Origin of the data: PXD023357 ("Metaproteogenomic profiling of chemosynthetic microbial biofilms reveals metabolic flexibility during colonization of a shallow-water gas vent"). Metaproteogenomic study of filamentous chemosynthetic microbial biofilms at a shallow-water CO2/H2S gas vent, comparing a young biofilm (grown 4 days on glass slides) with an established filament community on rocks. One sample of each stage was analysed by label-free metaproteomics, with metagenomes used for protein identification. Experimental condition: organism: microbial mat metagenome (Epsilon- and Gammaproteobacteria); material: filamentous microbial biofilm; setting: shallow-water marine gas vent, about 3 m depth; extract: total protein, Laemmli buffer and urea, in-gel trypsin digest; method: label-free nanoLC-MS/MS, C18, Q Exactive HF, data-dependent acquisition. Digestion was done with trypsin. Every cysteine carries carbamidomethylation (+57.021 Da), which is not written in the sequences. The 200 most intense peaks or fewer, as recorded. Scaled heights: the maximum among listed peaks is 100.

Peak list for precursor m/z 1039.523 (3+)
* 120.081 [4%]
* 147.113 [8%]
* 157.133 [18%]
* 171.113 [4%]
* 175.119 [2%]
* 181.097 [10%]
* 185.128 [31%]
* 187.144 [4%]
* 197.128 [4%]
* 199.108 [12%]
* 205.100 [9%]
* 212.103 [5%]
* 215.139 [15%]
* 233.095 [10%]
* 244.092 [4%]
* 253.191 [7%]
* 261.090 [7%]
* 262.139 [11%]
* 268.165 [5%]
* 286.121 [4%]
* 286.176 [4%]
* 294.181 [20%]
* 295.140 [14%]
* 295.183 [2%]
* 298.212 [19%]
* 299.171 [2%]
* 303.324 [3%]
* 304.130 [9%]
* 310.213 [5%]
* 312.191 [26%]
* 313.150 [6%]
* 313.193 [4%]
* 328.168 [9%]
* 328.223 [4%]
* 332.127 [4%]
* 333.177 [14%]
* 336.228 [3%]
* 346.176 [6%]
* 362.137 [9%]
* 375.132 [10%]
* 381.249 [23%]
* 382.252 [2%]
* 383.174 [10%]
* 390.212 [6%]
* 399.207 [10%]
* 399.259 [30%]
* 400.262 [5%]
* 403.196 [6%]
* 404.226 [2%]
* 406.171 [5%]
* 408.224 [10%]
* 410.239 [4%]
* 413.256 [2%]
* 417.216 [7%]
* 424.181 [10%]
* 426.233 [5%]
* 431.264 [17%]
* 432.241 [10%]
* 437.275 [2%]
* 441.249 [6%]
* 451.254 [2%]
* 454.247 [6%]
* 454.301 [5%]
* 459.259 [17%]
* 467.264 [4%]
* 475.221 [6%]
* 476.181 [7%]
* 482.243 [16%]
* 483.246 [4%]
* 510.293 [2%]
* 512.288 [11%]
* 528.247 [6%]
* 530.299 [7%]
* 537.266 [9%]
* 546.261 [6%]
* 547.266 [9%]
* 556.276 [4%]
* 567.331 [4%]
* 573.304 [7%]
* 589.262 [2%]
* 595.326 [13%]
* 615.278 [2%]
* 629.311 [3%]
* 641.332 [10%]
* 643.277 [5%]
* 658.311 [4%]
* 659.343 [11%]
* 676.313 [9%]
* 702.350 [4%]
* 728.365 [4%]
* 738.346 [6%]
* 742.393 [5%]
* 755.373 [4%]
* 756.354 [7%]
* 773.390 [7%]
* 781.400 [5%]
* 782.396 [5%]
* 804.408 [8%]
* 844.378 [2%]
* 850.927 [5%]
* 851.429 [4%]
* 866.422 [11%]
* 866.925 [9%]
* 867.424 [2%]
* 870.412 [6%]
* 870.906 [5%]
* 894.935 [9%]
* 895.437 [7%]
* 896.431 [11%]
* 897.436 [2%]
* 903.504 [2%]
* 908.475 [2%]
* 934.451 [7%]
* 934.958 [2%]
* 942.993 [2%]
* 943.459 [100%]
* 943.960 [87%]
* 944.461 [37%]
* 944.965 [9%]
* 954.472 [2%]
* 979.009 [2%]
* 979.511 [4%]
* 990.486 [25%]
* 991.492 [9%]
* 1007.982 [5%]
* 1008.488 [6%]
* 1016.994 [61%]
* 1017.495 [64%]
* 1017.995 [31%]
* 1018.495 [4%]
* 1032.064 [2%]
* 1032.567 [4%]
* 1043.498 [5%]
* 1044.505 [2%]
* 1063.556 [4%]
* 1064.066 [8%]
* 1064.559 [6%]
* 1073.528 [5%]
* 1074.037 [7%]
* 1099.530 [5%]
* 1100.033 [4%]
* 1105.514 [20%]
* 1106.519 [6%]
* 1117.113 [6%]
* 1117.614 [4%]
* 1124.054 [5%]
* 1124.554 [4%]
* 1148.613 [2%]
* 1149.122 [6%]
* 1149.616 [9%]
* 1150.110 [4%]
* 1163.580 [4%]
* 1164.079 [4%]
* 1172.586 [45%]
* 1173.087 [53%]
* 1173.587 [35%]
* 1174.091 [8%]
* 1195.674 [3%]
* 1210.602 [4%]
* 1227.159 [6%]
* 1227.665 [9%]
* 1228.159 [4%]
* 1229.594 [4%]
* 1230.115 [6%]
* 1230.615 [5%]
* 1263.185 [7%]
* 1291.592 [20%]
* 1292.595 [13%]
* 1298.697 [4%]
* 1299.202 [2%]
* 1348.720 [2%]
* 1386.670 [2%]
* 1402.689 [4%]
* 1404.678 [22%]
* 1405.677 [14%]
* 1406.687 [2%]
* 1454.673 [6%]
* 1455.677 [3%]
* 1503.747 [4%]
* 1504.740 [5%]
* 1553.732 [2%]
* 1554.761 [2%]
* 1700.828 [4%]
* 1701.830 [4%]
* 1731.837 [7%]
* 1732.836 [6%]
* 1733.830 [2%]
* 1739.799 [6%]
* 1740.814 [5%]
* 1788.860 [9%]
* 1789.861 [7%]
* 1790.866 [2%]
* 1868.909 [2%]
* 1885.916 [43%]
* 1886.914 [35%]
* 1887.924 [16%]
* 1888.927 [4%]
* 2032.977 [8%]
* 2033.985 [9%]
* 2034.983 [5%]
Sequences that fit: unknown